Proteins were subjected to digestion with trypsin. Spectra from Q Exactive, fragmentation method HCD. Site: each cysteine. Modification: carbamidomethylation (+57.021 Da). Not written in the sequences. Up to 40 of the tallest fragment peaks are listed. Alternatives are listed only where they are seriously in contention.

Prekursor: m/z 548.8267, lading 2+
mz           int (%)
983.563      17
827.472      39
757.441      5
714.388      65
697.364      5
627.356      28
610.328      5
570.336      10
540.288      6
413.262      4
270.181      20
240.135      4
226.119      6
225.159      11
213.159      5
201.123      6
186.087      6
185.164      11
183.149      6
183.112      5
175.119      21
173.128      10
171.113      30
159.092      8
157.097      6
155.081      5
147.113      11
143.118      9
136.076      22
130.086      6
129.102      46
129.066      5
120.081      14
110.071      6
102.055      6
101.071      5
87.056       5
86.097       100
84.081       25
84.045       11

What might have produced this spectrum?
IGVLSGPNLAR [0.99]

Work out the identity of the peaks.
86.10 [immonium L/I]; 87.06 [immonium N]; 129.10 [internal-GV-CO]; 143.12 [a2+]; 155.08 [internal-GP]; 157.10 [internal-GV]; 171.11 [b2+]; 173.13 [internal-LS-CO]; 175.12 [y1+]; 183.11 [internal-LS-H2O]; 185.16 [internal-VL-CO]; 201.12 [internal-LS]; 213.16 [internal-VL]; 270.18 [b3+]; 570.34 [y5+]; 610.33 [y6-NH3+]; 627.36 [y6+]; 697.36 [y7-NH3+]; 714.39 [y7+]; 827.47 [y8+]; 983.56 [y10+]

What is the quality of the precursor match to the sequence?
Calc. m/z 548.8273, error -1.1 ppm.

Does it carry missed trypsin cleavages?
None present.

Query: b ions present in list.
b2 and b3.